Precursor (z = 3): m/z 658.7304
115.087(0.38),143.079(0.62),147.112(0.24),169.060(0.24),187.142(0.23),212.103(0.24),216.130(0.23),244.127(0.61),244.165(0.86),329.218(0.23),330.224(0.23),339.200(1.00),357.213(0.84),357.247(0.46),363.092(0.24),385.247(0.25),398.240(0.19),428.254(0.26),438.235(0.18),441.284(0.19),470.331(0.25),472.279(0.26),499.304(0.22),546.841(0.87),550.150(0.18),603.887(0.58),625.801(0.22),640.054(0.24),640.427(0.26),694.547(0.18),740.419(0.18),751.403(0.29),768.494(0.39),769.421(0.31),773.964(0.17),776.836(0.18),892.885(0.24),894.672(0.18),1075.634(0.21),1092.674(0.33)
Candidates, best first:
1) [Carbamyl]-VTIAQGGVLPNIQAVLLPK [85%]
Modifications: carbamylation on the N-terminus | Chemical formula: C90H156N24O25 | Precursor error: +1.0 ppm | Share of listed intensity explained: 67% | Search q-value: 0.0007 | Order not fixed by the main ion series: Q5-V8, P10-I12, A14-V15
Interpreted peaks: 147.112 (y1), 244.165 (y2), 357.247 (y3), 470.331 (y4), 640.427 (y6), 768.494 (y7), 1092.674 (y10), 546.841 (y10^2+), 773.964 (y15^2+), 143.079 (b1), 244.127 (b2), 357.213 (b3), 428.254 (b4), 769.421 (b8), 1075.634 (y10-17), 339.200 (b3-18), 751.403 (b8-18), 115.087 (a1), 216.130 (a2), 329.218 (a3), 212.103 (int. PN)

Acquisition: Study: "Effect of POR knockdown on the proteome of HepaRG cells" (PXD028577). The sample was taken from Homo sapiens. Recorded for this sample: strain: HepaRG; material: differentiated HepaRG cells. Digest: trypsin. Mass spectrometer: 6550 iFunnel Q-TOF LC/MS.